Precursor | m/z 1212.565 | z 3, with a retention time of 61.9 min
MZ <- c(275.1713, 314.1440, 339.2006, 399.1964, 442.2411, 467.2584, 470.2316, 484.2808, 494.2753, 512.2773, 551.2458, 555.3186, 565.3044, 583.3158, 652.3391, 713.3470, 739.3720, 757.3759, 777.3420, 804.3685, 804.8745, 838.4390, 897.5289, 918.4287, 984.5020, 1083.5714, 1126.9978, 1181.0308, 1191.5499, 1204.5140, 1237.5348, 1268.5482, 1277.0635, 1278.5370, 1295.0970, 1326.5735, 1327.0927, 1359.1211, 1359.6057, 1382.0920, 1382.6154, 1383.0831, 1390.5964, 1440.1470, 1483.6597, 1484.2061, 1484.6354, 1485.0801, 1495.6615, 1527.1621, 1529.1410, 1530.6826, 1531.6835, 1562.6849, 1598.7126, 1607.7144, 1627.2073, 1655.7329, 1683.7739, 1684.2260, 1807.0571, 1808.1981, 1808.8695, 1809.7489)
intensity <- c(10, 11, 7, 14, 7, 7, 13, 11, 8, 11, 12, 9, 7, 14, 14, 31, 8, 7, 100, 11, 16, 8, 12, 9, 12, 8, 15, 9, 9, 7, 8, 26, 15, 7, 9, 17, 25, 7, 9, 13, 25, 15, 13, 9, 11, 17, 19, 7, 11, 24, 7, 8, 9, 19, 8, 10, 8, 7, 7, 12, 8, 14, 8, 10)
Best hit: IGVGGGAASSVQVQGDNTSDLDFGAVQRGDPEM[Oxidation]EQK
Probability correct: 0.90
Modified residues: oxidation on M33
Chemical formula: C149H239N45O59S
Calculated monoisotopic mass: 3634.6805 Da
Matched intensity: 54%
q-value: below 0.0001
Precursor neutral mass: 3634.673 Da
Residues the ladder does not order: I1-A7, Q14-D16, N17-D20, L21-D22, F23-D30, P31-E32, M33-E34, Q35-K36
Peak identities:
mz,ion
275.1713,y_2+
551.2458,y_4+
777.3420,y_6+
804.3685,y_14++
918.4287,y_16++
1126.9978,y_20++
1277.0635,y_23++
1326.5735,y_24++
1390.5964,y_25++
1440.1470,y_26++
1483.6597,y_27++
1527.1621,y_28++
1562.6849,y_29++
512.2773,b_7+
583.3158,b_8+
757.3759,b_10+
984.5020,b_12+
1083.5714,b_13+
1204.5140,y_22-NH3++
1268.5482,y_23-NH3++
1382.0920,y_25-NH3++
494.2753,b_7-H2O+
565.3044,b_8-H2O+
652.3391,b_9-H2O+
739.3720,b_10-H2O+
838.4390,b_11-H2O+
1607.7144,b_33-H2O++
484.2808,a_7+
555.3186,a_8+
804.8745,y_14++ isotope

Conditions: Source organism: Homo sapiens. Experimental condition: strain: HEK293; material: cell lysate; extract: GFP-Trap affinity pull-down. The proteins underwent trypsin digestion. Instrument used: Q Exactive HF-X. Fragmentation used: HCD.